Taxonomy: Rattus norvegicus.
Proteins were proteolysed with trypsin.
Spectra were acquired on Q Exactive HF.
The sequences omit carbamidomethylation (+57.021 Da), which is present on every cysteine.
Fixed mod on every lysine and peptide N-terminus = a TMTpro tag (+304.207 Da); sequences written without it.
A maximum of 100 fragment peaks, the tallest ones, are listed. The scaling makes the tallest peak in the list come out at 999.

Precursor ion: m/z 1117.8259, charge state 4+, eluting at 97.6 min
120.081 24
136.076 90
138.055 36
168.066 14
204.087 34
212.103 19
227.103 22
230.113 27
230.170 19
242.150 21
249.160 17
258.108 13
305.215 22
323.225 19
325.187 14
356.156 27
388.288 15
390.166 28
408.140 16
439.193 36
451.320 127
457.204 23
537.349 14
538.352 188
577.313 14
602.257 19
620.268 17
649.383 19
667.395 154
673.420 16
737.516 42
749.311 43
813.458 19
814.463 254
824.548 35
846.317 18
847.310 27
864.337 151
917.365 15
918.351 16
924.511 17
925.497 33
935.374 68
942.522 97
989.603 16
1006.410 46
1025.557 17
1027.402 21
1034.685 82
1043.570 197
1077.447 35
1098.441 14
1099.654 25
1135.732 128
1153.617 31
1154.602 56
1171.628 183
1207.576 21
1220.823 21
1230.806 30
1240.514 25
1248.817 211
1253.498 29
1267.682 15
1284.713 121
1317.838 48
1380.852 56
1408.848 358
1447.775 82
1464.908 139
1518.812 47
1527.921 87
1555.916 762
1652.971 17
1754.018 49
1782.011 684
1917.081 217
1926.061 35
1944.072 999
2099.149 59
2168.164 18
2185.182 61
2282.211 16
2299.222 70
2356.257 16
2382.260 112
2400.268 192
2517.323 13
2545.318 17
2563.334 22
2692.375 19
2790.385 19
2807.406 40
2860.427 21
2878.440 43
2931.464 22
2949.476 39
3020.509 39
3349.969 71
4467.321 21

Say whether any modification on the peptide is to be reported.
No, none.

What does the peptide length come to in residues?
31 amino acid residues.

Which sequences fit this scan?
KSPLTICFPEYPGSNTYEDAAAYIQTQFESK
Confidence: 0.99

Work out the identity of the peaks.
| m/z | ion |
|---|---|
| 451.320 | y1 |
| 538.352 | y2 |
| 667.395 | y3 |
| 814.463 | y4 |
| 942.522 | y5 |
| 1043.570 | y6 |
| 1171.628 | y7 |
| 1284.713 | y8 |
| 1447.775 | y9 |
| 1518.812 | y10 |
| 737.516 | b1 |
| 824.548 | b2 |
| 1034.685 | b4 |
| 1135.732 | b5 |
| 1248.817 | b6 |
| 1408.848 | b7 |
| 1555.916 | b8 |
| 1652.971 | b9 |
| 1782.011 | b10 |
| 2099.149 | b13 |
| 649.383 | y3-H2O |
| 924.511 | y5-H2O |
| 925.497 | y5-NH3 |
| 1025.557 | y6-H2O |
| 1153.617 | y7-H2O |
| 1154.602 | y7-NH3 |
| 577.313 | y7-H2O++ |
| 1267.682 | y8-NH3 |
| 1230.806 | b6-H2O |
| 2168.164 | b14-H2O |
| 2282.211 | b15-H2O |
| 2790.385 | b19-H2O |
| 1220.823 | a6 |
| 1380.852 | a7 |
| 1527.921 | a8 |
| 1754.018 | a10 |
| 212.103 | internal QT-H2O |
| 227.103 | internal PE |
| 230.113 | internal QT |
| 242.150 | internal IQ |
| 258.108 | internal DAA |
| 356.156 | internal PGSN |
| 390.166 | internal PEY |
| 408.140 | internal YED |
| 457.204 | internal PGSNT |
| 620.268 | internal PGSNTY |
| 120.081 | immonium F |
| 136.076 | immonium Y |
| 305.215 | whole tag |

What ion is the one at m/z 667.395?
m/z 667.395 is y3: the last 3 residues (ESK), charge 1+.

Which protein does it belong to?
Guanine nucleotide-binding protein G(o) subunit alpha (Gnao1, P59215), residues 281 to 311.

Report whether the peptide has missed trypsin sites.
n = 1; after K1.

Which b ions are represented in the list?
b1, b2, b4, b5, b6, b7, b8, b9, b10 and b13.